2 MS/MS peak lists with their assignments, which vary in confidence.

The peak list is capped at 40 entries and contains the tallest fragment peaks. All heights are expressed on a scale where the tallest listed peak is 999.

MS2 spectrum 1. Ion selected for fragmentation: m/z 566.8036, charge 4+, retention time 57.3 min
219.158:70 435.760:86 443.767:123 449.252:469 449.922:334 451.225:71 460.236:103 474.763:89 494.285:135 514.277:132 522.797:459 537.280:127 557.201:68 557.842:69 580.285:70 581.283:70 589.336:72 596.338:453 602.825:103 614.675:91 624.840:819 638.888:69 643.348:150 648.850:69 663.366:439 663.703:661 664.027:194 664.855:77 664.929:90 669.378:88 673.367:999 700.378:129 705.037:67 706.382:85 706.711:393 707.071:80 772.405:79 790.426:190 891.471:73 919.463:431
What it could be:
#1 FEFRPLEPGFGTTVGNALRR [75%]
Fragment matches: 443.77 (y8++); 449.25 (y13+++); 451.23 (b7-H2O++); 460.24 (b7++); 494.29 (y9++); 514.28 (y10-NH3++); 522.80 (y10++); 537.28 (b9++); 580.29 (b4); 596.34 (y11++); 624.84 (y12++); 663.37 (y18+++); 663.70 (y18+++ 13C); 664.86 (y13-NH3++); 669.38 (y6-NH3); 673.37 (y13++); 706.38 (y19+++); 772.41 (b6-H2O); 790.43 (b6); 891.47 (a7); 919.46 (b7)

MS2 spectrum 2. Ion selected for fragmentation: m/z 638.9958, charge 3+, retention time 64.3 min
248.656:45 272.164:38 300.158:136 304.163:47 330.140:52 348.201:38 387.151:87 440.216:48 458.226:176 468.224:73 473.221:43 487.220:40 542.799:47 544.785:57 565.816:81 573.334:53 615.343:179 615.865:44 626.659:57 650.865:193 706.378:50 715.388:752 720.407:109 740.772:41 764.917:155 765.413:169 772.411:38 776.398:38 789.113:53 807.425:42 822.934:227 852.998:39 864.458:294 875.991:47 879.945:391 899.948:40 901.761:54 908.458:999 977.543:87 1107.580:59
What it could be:
#1 VGDDVEAVILTLDRDER [75%]
Fragment matches: 300.16 (VEA internal); 304.16 (y2); 387.15 (b4); 565.82 (y9++); 615.34 (y10++); 650.87 (y11++); 706.38 (y12-H2O++); 715.39 (y12++); 764.92 (y13++); 765.41 (y13++ 13C); 879.95 (y15++); 899.95 (y16-NH3++); 908.46 (y16++)

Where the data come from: Digestion was done with trypsin. Run on timsTOF Pro.